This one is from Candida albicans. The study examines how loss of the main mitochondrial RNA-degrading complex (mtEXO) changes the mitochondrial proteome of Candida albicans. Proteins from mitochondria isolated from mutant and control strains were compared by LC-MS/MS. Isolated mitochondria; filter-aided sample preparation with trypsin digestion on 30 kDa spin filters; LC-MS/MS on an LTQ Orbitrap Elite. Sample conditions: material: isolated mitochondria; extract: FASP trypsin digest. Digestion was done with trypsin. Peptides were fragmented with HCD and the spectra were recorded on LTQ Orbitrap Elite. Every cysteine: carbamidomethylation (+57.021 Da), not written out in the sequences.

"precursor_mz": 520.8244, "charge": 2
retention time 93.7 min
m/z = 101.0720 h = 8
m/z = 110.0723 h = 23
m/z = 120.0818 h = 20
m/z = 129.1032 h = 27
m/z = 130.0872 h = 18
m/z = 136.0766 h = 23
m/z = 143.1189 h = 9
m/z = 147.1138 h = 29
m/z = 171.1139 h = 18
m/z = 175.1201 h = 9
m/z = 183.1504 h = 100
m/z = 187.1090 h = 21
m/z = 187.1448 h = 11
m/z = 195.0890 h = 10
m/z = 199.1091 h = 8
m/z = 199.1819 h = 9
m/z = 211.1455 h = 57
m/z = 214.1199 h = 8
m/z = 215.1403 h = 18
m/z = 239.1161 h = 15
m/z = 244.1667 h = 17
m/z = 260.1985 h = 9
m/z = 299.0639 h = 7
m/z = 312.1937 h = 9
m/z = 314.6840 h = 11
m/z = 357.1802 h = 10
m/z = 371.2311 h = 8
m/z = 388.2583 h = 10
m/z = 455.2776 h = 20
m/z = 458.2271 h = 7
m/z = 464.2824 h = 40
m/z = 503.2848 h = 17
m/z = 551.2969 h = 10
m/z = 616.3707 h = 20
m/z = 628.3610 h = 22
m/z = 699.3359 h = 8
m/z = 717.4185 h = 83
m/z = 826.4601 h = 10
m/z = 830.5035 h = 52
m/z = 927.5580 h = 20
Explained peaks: y1 at 147.1138, y2 at 260.1985, y3 at 388.2583, y4 at 503.2848, y5 at 616.3707, y6 at 717.4185, y7 at 830.5035, y8 at 927.5580, y8^2 at 464.2824, b2 at 211.1455, y1-H2O at 129.1032, y1-NH3 at 130.0872, y3-NH3 at 371.2311, y8-H2O^2 at 455.2776, a2 at 183.1504, internal LT-CO at 187.1448, internal LT at 215.1403, internal PLT at 312.1937, internal LDQ at 357.1802, internal TLDQ at 458.2271, Imm-Q at 101.0720
Suggested sequence: LPLTLDQLK (high)
Chemical formula: C48H85N11O14
Calculated monoisotopic mass: 1039.6277 Da
Share of listed intensity explained: 69%
Backbone bonds with an ion: 8 of 8
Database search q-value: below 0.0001
From protein: Fumarate reductase (OSM1, Q59T35)
Protein positions: 386-394
Taxon: Candida albicans
Residues the ladder does not order: none